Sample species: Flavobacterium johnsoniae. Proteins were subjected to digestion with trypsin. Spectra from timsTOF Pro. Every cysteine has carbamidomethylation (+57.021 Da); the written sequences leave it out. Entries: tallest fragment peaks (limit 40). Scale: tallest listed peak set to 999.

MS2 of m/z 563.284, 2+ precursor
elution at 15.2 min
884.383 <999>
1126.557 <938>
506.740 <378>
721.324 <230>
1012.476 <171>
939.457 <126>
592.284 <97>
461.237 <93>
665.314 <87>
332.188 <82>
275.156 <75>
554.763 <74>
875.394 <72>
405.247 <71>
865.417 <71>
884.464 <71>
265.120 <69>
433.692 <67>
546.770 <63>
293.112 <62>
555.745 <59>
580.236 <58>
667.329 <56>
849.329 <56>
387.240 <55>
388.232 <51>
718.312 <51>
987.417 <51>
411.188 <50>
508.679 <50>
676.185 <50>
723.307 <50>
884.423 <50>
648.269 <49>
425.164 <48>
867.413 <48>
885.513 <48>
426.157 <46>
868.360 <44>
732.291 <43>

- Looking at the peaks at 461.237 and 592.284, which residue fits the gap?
  Peak-to-peak difference 131.047; matches methionine (M), residue mass 131.040.

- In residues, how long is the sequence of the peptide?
  9 residues long.

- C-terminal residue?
  Lysine, i.e. K.

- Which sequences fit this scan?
  LKYEMEANK [0.99]

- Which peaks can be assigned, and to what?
  265.120 -> int(YE-CO); 293.112 -> int(YE); 332.188 -> y3; 387.240 -> b3-H2O; 405.247 -> b3; 433.692 -> y7-H2O++; 461.237 -> y4; 506.740 -> y8++; 554.763 -> prec-NH3++; 592.284 -> y5; 721.324 -> y6; 865.417 -> b7; 884.383 -> y7; 1012.476 -> y8